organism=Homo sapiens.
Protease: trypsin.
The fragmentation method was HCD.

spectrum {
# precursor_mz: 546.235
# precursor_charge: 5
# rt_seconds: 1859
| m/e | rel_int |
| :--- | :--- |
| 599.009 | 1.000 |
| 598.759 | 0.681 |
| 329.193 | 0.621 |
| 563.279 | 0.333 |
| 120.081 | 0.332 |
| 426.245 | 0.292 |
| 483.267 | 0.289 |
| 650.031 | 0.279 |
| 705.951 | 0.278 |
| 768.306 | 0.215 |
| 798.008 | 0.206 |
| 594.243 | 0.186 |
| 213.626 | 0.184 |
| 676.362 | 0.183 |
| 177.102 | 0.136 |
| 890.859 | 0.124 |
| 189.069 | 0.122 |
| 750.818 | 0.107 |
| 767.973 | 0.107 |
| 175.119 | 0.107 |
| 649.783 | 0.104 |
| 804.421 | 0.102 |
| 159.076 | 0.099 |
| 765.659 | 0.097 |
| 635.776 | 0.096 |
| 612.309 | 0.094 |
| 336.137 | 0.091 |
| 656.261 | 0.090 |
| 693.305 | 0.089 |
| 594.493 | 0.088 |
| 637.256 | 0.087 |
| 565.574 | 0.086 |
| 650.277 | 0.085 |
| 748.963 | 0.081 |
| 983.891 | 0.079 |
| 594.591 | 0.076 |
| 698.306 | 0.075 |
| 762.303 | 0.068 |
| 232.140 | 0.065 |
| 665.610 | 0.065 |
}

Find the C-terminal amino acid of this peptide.
Arginine, R.

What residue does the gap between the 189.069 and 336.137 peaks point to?
Between the peaks lies a gap of 147.068, matching phenylalanine (F), for which the residue mass is 147.068.

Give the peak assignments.
175.12 [y1+]; 232.14 [y2+]; 329.19 [y3+]; 426.25 [y4+]; 213.63 [y4++]; 483.27 [y5+]; 612.31 [y6+]; 693.31 [y14++]; 750.82 [y15++]; 565.57 [y17+++]; 665.61 [y20+++]; 765.66 [y23+++]; 798.01 [y24+++]; 189.07 [b2+]; 336.14 [b3+]; 705.95 [b21+++]; 748.96 [b22+++]; 767.97 [b23+++]; 120.08 [immonium F]; 768.31 [b23+++ iso1]

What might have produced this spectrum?
MGFPGKDGQDGHDGDRGDSGEEGPPGR
Probability correct: 99%